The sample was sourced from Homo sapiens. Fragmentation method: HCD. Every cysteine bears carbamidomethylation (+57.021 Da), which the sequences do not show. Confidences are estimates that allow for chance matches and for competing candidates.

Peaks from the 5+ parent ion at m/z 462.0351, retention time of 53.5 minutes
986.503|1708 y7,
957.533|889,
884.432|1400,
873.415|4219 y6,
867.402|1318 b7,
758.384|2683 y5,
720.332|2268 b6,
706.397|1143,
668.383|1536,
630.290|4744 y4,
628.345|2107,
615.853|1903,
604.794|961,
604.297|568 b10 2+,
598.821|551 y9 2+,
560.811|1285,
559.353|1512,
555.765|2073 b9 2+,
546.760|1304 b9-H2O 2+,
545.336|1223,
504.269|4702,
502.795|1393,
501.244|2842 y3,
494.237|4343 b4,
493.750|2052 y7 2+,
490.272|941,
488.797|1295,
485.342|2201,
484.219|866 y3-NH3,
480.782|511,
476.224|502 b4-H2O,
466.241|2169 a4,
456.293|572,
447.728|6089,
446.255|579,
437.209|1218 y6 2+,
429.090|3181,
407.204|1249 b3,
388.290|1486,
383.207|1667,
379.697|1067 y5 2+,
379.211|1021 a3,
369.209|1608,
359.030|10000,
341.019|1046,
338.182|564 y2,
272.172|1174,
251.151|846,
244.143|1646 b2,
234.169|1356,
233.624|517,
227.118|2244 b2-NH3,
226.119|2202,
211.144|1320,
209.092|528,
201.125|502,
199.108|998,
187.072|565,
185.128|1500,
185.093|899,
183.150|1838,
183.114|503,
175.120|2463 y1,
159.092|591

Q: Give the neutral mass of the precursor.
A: It comes to 2305.139 Da, via (m/z − 1.00728) × 5.

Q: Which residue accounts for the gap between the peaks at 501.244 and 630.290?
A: The residue matching the gap of 129.046 is glutamate (E), residue mass 129.043.

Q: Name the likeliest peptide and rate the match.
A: SRYSPEFKDPLIDKEYYR
Chance of being right: 99%

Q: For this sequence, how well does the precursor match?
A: Using the theoretical m/z of 462.0349, one obtains an error of +0.5 ppm.

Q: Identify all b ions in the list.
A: b2, b3, b4, b6, b7, b9 and b10.

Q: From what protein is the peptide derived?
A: Small ribosomal subunit protein uS7m (MRPS7, Q9Y2R9), residues 35 to 52.